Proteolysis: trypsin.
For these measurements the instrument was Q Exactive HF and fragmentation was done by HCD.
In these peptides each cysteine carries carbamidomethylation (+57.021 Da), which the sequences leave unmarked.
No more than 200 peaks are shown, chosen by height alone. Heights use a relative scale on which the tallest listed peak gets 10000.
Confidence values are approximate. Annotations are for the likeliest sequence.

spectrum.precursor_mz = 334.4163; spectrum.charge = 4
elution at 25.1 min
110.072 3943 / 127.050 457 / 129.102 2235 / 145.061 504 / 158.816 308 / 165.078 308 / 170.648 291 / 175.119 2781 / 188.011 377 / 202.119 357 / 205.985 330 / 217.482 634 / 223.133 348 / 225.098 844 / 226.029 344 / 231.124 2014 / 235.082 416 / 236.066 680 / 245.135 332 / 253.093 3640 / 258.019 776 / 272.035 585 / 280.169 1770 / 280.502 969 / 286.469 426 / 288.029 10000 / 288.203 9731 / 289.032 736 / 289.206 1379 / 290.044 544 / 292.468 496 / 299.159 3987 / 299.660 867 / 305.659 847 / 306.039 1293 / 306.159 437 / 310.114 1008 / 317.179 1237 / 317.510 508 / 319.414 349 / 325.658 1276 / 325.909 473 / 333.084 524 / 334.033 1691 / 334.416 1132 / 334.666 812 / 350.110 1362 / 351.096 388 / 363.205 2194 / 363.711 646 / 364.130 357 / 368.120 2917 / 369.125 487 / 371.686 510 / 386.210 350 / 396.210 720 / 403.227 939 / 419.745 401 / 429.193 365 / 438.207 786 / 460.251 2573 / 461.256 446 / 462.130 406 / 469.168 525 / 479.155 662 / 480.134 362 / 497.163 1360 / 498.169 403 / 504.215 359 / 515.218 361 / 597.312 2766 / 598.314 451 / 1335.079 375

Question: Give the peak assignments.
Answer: 288.20 y2+, 299.16 y5++, 110.07 immonium H, 253.09 b2+, 368.12 b3+, 175.12 y1+, 597.31 y5+, 460.25 y4+, 363.21 y6++, 280.17 y7+++, 289.21 y2+ 13C, 350.11 b3-H2O+, 497.16 b4+, 334.42 p++++, 310.11 internal-HGD, 280.50 y7+++ 13C, 403.23 y3+, 299.66 y5++ 13C, 305.66 y10++++, 225.10 a2+, 334.67 p++++ 13C, 438.21 b7++, 479.16 b4-H2O+, 469.17 a4+, 292.47 b7+++, 369.13 b3+ 13C, 127.05 b2++, 598.31 y5+ 13C, 461.26 y4+ 13C, 235.08 b2-H2O+, 498.17 b4+ 13C, 419.75 y7++, 515.22 b9-H2O++, 202.12 y3++

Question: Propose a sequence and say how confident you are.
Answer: DHDEIKHGDIR [99%]